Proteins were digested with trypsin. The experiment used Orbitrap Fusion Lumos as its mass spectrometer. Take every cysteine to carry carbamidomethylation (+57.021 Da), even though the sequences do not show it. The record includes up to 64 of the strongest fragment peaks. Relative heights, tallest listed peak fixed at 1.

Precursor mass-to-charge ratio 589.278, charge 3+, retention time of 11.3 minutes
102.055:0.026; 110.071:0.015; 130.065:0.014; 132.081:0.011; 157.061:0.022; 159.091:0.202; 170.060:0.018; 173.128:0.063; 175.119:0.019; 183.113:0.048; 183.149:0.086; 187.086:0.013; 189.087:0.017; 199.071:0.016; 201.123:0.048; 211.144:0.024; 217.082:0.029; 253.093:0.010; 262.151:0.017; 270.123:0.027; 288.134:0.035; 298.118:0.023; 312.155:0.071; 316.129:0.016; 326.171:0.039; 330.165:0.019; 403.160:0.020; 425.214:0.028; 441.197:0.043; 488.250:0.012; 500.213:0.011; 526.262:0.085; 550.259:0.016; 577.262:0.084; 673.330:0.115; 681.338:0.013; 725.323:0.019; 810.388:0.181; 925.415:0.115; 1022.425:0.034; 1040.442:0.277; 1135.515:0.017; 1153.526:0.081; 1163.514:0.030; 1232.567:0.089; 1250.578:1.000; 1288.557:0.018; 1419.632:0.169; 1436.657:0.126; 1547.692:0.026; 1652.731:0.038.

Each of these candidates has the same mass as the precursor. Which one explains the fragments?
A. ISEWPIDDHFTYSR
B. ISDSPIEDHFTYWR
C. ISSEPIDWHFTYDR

A, that is, ISEWPIDDHFTYSR.

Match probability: 0.99
Ions assigned: y1 175.119; y2 262.151; y3 425.214; y4 526.262; y5 673.330; y6 810.388; y7 925.415; y8 1040.442; y9 1153.526; y9 2+ 577.262; y10 1250.578; y11 1436.657; y13 1652.731; b2 201.123; b3 330.165; y8-H2O 1022.425; y9-H2O 1135.515; y10-H2O 1232.567; y11-NH3 1419.632; y12-H2O 1547.692; b2-H2O 183.113; b3-H2O 312.155; a2 173.128; internal-PI-CO 183.149; internal-SE-CO 189.087; internal-SE-H2O 199.071; internal-PI 211.144; internal-SE 217.082; internal-DH 253.093; internal-EW-CO 288.134; internal-EW-H2O 298.118; internal-EW 316.129; internal-PID 326.171; internal-SEW 403.160; internal-PIDD 441.197; internal-SEWP 500.213; internal-PIDDHF 725.323; immonium E 102.055; immonium H 110.071; immonium W 159.091